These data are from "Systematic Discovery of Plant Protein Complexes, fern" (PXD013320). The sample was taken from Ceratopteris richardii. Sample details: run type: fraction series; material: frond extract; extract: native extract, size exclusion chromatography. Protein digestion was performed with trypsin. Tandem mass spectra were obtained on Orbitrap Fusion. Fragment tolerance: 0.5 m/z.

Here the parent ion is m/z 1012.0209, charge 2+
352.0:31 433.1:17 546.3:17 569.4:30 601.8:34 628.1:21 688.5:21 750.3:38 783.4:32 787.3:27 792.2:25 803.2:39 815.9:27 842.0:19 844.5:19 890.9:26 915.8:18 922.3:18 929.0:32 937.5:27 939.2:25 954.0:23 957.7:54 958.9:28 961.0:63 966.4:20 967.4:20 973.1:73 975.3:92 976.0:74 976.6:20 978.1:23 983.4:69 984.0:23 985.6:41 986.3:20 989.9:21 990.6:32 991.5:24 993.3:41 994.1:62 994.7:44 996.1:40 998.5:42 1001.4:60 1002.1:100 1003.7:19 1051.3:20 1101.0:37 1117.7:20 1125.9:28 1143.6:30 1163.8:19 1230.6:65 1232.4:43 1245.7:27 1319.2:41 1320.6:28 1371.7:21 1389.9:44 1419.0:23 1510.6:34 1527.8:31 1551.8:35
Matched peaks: 433.1 is y3, 546.3 is y4, 688.5 is b7-H2O, 787.3 is y7, 1143.6 is y10, 1230.6 is y11, 1551.8 is y14
ID: TGSLLFSSSLQDAVALEER - 90%
Modified residues: none | Explained intensity: 10% | Cleavages seen: 6 of 18 | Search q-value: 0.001 | Protein's organism: Ceratopteris richardii | Neutral mass: 2022.027 Da | Order taken from the database: T1-L5, F6-S8, L10-D12, A13-A15, E17-R19